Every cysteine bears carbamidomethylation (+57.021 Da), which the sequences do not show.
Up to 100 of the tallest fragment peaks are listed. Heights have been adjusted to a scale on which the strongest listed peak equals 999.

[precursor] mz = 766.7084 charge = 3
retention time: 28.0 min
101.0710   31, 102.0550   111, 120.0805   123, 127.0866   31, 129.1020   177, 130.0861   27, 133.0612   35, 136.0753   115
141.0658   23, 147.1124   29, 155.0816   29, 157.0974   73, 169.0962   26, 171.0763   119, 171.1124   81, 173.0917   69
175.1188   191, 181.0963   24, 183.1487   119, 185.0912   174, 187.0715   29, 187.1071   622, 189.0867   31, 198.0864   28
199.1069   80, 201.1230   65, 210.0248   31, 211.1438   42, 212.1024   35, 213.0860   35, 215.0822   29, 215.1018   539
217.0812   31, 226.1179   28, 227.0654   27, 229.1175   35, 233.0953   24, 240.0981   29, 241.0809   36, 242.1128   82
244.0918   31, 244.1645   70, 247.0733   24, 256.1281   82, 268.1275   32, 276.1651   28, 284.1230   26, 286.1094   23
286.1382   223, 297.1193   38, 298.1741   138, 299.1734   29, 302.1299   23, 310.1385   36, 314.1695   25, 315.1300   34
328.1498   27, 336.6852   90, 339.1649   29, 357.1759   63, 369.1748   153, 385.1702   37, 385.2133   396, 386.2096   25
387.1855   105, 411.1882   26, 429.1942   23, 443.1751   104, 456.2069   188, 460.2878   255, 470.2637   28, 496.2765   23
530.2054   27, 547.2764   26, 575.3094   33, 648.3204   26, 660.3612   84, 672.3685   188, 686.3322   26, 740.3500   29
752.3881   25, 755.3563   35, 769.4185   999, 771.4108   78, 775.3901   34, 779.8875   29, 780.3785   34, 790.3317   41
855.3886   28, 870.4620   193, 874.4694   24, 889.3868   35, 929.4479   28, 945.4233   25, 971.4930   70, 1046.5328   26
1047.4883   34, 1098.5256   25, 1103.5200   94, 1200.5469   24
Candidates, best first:
1. DVATSPISPTEN(+0.98)NTTPPDALTR, 55%
2. DVATSPISPTENN(+0.98)TTPPDALTR, 40%
Positional isomers that this scan does not fully resolve.
Organism: Homo sapiens
Observed mass: 2297.103 Da
Identified fragments (first sequence):
immonium E 102.0550
internal-AT-18 155.0816
internal-SP-28 157.0974
internal-TS-18 171.0763
internal-VA 171.1124
internal-AT 173.0917
y1 175.1188
internal-PT-18 181.0963
internal-PI-28 183.1487
internal-SP 185.0912
internal-DA 187.0715
a2 187.1071
internal-TS 189.0867
internal-PT 199.1069
internal-IS 201.1230
internal-PI 211.1438
internal-PD 213.0860
b2 215.1018
b3-18 268.1275
y2 276.1651
internal-PDA 284.1230
b3 286.1382
internal-SPI 298.1741
internal-PPD 310.1385
internal-PTE 328.1498
y6^2 336.6852
internal-ATSP 357.1759
b4-18 369.1748
y7^2 385.2133
b4 387.1855
internal-TPPD 411.1882
internal-PTEN(+0.98) 443.1751
b5-18 456.2069
y4 460.2878
internal-PISPT 496.2765
y5 575.3094
y6 672.3685
y7-17 752.3881
y14-18^2 755.3563
y7 769.4185
y8 870.4620
b11 1098.5256

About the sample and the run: Sample source (organism): Homo sapiens. The sample: run type: fraction series; material: post-mortem brain tissue; clinical group: dementia; fraction: ERLIC fraction 17. Enzymatic digestion was performed using trypsin. Fragmentation was done with HCD.